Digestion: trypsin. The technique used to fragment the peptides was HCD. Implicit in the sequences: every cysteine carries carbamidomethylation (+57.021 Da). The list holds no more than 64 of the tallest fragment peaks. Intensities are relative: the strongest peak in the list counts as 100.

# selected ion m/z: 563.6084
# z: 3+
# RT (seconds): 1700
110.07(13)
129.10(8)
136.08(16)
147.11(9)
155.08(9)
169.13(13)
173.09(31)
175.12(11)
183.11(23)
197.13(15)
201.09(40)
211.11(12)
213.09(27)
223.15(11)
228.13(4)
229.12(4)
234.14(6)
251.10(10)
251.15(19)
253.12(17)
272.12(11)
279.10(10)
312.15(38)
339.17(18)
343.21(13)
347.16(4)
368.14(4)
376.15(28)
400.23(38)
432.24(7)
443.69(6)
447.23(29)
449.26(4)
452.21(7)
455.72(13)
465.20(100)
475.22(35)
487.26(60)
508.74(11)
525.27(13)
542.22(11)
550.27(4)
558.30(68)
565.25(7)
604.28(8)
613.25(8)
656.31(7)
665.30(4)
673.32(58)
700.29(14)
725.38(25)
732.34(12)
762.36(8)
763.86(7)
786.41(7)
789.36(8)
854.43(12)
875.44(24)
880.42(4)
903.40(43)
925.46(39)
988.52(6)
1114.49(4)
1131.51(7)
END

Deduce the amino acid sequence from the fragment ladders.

The 3+ precursor ion, m/z 563.6084, has neutral mass 1687.803 Da.

Start at 19.018 (water plus a proton) and follow the y series from the C-terminus:
y1 175.12: +156.10 = R
y3 343.21: +168.09 = maybe A + P; order not shown
y4 400.23: +57.02 = G
y5 487.26: +87.03 = S
y6 558.30: +71.04 = A
y7 673.32: +115.02 = D
y8 786.41: +113.09 = L/I
Step from the final y ion to the whole peptide (MH+): 902.40 = residues not identified by this step

b ions, from the N-terminus, starting at a proton (1.007):
b? 211.11: +210.10 = residues not identified by this step
b? 339.17: +128.06 = Q
b? 604.28: +265.11 = maybe H + Q; order not shown
b? 732.34: +128.06 = Q
b? 789.36: +57.02 = G
b? 903.40: +114.04 = N
b? 1131.51: +228.11 = maybe D + L/I, or E + V, or M + P; order not shown

The steps fix <gap 210.10>Q<gap 265.11>QGNLDASG<gap 168.09>R, where a mass stands for residues that they leave open. L is written for L/I.

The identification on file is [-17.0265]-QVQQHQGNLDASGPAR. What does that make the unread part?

- [-17.0265]-QV: calculated 210.100, observed 210.10
- QH: calculated 265.117, observed 265.11
- PA: calculated 168.090, observed 168.09
Whole peptide: calculated 1687.803 Da, measured 1687.803.

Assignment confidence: 0.99
Matched peaks: imm(H) = 110.07 | y1 = 175.12 | a2 = 183.11 | b2 = 211.11 | b3 = 339.17 | y3 = 343.21 | y4 = 400.23 | b8-NH3 2+ = 443.69 | b8 2+ = 452.21 | y5 = 487.26 | b9 2+ = 508.74 | y6 = 558.30 | b5 = 604.28 | y7-NH3 = 656.31 | b13-NH3 2+ = 665.30 | y7 = 673.32 | b6 = 732.34 | y8 = 786.41 | b7 = 789.36 | b8 = 903.40 | b10-NH3 = 1114.49 | b10 = 1131.51